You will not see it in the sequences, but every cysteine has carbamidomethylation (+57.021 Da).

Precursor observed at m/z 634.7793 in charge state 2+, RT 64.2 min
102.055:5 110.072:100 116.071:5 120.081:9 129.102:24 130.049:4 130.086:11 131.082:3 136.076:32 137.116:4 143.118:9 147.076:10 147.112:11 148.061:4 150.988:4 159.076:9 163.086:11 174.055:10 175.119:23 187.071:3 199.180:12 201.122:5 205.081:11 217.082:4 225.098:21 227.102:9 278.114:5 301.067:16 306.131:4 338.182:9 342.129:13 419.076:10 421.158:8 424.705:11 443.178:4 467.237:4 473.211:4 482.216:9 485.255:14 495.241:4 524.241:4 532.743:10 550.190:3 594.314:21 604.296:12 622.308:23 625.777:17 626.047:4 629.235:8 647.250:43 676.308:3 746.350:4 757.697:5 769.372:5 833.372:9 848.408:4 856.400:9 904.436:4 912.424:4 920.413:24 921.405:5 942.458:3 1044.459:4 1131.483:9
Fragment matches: [(148.061, "y1"), (205.081, "y2"), (306.131, "y3"), (421.158, "y4"), (550.190, "y5"), (647.250, "y6"), (1044.459, "y9"), (1131.483, "y10"), (225.098, "b2"), (338.182, "b3"), (485.255, "b4"), (622.308, "b5"), (848.408, "b7"), (424.705, "b7++"), (482.216, "b8++"), (532.743, "b9++"), (130.049, "y1-H2O"), (187.071, "y2-H2O"), (629.235, "y6-H2O"), (467.237, "b4-H2O"), (604.296, "b5-H2O"), (473.211, "b8-H2O++"), (594.314, "a5"), (625.777, "parent-H2O++"), (131.082, "int. TG-CO"), (159.076, "int. TG"), (201.122, "int. SL"), (217.082, "int. DT"), (227.102, "int. PE"), (342.129, "int. PED"), (443.178, "int. PEDT"), (102.055, "imm(E)"), (110.072, "imm(H)"), (120.081, "imm(F)")]
Peptide candidates: {"HSLFHPEDTGQ[+0.9840]": 0.99}
Chemical formula: C55H77N15O20; Calculated monoisotopic mass: 1267.5469 Da; Precursor mass error: -2.3 ppm; Share of listed intensity explained: 60%; Protein match: Prostate-specific antigen (KLK3, P07288); Residues: 78-88; Organism: Homo sapiens; Precursor neutral mass: 1267.544 Da

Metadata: The sample was prepared from Homo sapiens. The sample: material: prostate tissue, formalin-fixed paraffin-embedded; method: Super-SILAC spike-in standard, SAX fractionation, Q Exactive; extract: whole cell protein extract, FASP digest. The experiment used HCD for fragmentation.